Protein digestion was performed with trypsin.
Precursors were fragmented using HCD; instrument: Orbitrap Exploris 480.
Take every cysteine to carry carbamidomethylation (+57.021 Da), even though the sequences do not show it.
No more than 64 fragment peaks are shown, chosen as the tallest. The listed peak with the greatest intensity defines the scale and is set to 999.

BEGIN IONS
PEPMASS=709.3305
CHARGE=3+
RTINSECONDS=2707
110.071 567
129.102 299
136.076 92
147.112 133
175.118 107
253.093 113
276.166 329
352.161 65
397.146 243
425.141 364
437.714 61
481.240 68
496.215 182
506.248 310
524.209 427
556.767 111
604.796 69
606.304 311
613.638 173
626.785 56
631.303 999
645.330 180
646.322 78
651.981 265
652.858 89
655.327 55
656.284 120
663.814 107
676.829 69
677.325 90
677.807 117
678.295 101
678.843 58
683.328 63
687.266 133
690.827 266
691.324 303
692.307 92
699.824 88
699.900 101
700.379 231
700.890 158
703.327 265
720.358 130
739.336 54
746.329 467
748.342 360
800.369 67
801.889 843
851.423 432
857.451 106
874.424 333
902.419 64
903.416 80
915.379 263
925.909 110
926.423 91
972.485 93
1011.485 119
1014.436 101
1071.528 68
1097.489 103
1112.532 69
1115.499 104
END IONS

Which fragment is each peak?
mz,ion
110.071,imm. H
136.076,imm. Y
175.118,y1
253.093,internal DH
276.166,y2
352.161,internal DHV
397.146,a4
425.141,b4
437.714,y7++
496.215,a5
506.248,y8++
524.209,b5
556.767,y9++
606.304,y10++
613.638,y15+++
626.785,b11++
631.303,y5
651.981,y16+++
663.814,y11++
687.266,b6
690.827,b12++
691.324,b12++ isotope
703.327,parent-H2O+++
720.358,y12++
739.336,b13-H2O++
746.329,y6
748.342,b13++
801.889,y13++
851.423,y14++
874.424,y7
915.379,b8
925.909,b16++
1011.485,y8
1097.489,b10-H2O
1112.532,y9
1115.499,b10

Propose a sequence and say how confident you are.
GDDHVYLDVTHKDPEETR
Confidence: very strong, 99%